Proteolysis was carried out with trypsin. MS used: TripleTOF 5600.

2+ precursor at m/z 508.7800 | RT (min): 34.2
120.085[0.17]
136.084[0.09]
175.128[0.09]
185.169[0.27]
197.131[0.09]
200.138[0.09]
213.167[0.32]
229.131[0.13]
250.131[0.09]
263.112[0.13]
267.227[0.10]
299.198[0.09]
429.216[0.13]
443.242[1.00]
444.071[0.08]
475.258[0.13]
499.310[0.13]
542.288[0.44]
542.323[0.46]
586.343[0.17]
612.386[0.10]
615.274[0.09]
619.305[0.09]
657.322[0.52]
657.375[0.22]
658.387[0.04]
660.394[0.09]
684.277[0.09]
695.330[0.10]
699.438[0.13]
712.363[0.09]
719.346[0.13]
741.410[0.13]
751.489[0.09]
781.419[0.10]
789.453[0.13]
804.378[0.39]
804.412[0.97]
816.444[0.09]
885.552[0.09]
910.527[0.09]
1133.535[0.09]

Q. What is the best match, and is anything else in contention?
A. VLFDVPNGR [98%]

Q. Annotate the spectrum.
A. 175.128 is y1 | 185.169 is a2 | 197.131 is internal-VP | 213.167 is b2 | 443.242 is y4 | 475.258 is b4 | 542.288 is y5 | 657.322 is y6 | 804.412 is y7

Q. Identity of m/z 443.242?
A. m/z: 443.242 | Ion: y4 | Description: the last 4 residues (PNGR), charge 1+